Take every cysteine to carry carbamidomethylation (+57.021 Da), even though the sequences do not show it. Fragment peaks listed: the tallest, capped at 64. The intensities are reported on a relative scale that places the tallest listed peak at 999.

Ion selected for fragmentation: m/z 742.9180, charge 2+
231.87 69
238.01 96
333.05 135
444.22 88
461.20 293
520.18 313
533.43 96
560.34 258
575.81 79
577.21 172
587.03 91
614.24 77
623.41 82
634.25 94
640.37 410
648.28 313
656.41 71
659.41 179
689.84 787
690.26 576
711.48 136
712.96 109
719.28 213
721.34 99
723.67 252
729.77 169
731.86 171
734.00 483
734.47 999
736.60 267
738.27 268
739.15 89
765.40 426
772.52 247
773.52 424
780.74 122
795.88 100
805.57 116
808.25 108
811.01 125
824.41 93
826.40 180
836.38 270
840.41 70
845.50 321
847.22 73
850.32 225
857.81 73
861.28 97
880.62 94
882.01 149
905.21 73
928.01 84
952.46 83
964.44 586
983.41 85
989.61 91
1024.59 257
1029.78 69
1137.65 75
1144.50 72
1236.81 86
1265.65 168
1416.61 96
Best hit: LGVADAIADVVQTGR [high]
PTMs: none | Molecular formula: C63H109N19O22 | Calculated monoisotopic mass: 1483.7995 Da | Cleavages seen: 7 of 14 | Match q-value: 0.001 | Order not fixed by the main ion series: L1-A4, A6-I7, Q12-R15
Matched peaks:
- y4, 461.20
- y5, 560.34
- y6, 659.41
- y8, 845.50
- y10, 1029.78
- y11, 1144.50
- b7, 640.37
- b8, 711.48
- b9, 826.40
- b11, 1024.59
- y4-NH3, 444.22
- precursor-H2O²⁺, 734.00

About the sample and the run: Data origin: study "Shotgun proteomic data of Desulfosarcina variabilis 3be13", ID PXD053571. Biological source: Desulfosarcina variabilis str. Montpellier. Conditions of this sample: strain: 3be13; material: cell pellet. Enzyme: trypsin. Spectra from Bruker Daltonics amaZon series. Fragment m/z values are accurate only to about 0.5.